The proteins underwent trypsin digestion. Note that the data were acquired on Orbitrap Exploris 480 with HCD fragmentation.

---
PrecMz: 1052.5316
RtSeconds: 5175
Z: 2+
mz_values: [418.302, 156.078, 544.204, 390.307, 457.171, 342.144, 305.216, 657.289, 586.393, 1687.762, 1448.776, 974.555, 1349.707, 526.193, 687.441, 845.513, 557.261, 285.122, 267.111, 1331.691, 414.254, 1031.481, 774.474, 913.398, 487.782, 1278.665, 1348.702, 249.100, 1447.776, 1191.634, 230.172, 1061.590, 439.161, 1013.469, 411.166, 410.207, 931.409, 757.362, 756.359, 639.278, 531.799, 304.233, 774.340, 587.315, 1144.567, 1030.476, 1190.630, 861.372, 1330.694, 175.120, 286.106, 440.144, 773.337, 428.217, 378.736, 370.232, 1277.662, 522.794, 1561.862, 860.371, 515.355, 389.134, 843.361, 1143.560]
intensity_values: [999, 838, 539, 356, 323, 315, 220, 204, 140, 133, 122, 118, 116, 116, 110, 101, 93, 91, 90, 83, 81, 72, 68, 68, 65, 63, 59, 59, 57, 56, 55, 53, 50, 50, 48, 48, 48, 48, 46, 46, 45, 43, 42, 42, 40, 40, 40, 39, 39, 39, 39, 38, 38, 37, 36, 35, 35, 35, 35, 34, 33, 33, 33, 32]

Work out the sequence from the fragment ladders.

Taking the precursor at m/z 1052.5316 with its charge of 2+, we get a neutral mass of 2103.049 Da.

The y ladder begins at 19.018 (water plus a proton) and is read from the C-terminus:
y1 156.078: +137.060 = H
y2 285.122: +129.044 = E
y3 342.144: +57.022 = G
y4 457.171: +115.027 = D
y5 544.204: +87.033 = S
y6 657.289: +113.085 = L/I
y7 756.359: +99.070 = V
MH+ minus the last y ion: 1347.70 = a gap, left open

b ladder, read from the N-terminal end, beginning with a proton (1.007):
b1 418.302: +417.295 = L/I with the terminal +304.21
b2 515.355: +97.053 = P
b3 586.393: +71.038 = A
b4 687.441: +101.048 = T
b5 774.474: +87.033 = S
b6 845.513: +71.039 = A
b7 974.555: +129.042 = E
b8 1061.590: +87.035 = S
b9 1190.630: +129.040 = E
b10 1277.662: +87.032 = S
b11 1348.702: +71.040 = A
b12 1447.776: +99.074 = V

The matched sequence, (+304.21)-LPATSAESESAVISDGEH, has a theoretical mass of 2103.029 Da. Note that the steps do not separate L from I.

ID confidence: very high
Marked peaks:
156.078: y1
285.122: y2
342.144: y3
457.171: y4
544.204: y5
657.289: y6
756.359: y7
418.302: b1
515.355: b2
586.393: b3
687.441: b4
774.474: b5
845.513: b6
974.555: b7
1061.590: b8
1190.630: b9
1277.662: b10
1348.702: b11
1447.776: b12
267.111: y2-H2O
439.161: y4-H2O
526.193: y5-H2O
639.278: y6-H2O
1330.694: b11-H2O
390.307: a1
389.134: internal-SDGE
428.217: internal-PATSA
557.261: internal-PATSAE
305.216: tag ion
1191.634: b9 13C